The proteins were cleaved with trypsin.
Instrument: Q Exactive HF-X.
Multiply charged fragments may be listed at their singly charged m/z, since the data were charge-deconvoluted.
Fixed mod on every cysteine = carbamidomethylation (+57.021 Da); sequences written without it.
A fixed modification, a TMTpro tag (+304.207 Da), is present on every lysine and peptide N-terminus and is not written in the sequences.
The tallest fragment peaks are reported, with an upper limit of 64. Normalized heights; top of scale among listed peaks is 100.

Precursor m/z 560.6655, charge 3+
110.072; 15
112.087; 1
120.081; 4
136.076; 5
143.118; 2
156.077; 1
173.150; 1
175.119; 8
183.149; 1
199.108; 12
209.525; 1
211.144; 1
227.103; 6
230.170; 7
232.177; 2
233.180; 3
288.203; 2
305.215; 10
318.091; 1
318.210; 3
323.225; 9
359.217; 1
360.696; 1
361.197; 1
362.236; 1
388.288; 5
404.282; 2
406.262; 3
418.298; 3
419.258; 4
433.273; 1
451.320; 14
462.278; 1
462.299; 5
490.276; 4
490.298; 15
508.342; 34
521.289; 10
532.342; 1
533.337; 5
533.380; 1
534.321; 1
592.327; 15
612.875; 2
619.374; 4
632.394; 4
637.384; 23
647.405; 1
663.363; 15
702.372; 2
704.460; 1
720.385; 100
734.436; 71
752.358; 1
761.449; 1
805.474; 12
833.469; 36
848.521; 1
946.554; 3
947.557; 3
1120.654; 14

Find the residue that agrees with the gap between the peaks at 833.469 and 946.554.
They sit 113.085 apart, and that matches leucine or isoleucine (L/I) (residue mass 113.084).

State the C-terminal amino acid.
Lysine [K].

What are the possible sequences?
- TDAAGILPEGK (confidence 99%)

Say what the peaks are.
y1: 451.32
y2: 508.34
y3: 637.38
y4: 734.44
b1: 406.26
b2: 521.29
b3: 592.33
b4: 663.36
b5: 720.39
b6: 833.47
b7: 946.55
y3-H2O: 619.37
b5-H2O: 702.37
a6: 805.47
LP-CO internal: 183.15
PE-CO internal: 199.11
LP internal: 211.14
PE internal: 227.10
tag ion: 305.22

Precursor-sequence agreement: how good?
Calculated m/z: 560.6656; error: -0.2 ppm.

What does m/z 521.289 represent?
It is b2 at m/z 521.289: the first 2 residues (TD), charge 1+.